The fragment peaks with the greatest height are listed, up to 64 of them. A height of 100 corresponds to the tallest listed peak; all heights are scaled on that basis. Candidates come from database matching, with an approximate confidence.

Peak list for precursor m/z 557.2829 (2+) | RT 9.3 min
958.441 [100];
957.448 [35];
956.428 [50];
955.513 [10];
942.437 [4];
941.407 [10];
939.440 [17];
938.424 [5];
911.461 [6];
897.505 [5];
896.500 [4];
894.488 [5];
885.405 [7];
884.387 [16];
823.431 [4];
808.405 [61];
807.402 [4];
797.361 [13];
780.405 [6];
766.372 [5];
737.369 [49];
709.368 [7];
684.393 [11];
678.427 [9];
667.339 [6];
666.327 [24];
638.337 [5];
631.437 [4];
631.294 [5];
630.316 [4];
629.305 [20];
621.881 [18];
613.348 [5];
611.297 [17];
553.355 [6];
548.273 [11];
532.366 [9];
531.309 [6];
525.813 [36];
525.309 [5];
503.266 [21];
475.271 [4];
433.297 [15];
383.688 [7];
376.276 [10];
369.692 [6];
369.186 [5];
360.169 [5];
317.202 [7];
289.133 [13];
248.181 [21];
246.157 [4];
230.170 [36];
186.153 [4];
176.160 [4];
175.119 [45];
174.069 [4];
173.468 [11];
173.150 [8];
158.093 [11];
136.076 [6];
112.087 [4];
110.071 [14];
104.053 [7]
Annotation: 104.053 Imm-M | 112.087 Imm-R-NH3 | 136.076 Imm-Y | 158.093 y1-NH3 | 175.119 y1 | 230.170 whole tag | 289.133 y2-NH3 | 317.202 b1 | 360.169 y3-NH3 | 475.271 a3 | 503.266 b3 | 548.273 precursor-H2O 2+ | 611.297 y5 | 638.337 a4 | 666.327 b4 | 709.368 a5 | 737.369 b5 | 780.405 a6 | 797.361 y7 | 808.405 b6 | 939.440 b7
Possible identities: {"[TMT6plex]-SGEYAAMR": "99%"}
Theoretical neutral mass: 1112.5487 Da
Mass error: +2.3 ppm
Cleavages seen: 6 of 7
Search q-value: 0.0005
Protein match: Uncharacterized protein (CHLRE_08g362550v5, A8J4D6)
Residues: 232-239

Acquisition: In terms of species, the sample is from Chlamydomonas reinhardtii. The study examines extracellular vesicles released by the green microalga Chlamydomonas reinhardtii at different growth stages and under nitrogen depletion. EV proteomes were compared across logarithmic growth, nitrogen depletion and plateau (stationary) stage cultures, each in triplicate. Recorded for this sample: material: extracellular vesicles from culture medium. The protease here was trypsin. Mass spectrometer: Orbitrap Fusion. Fragmentation method: HCD.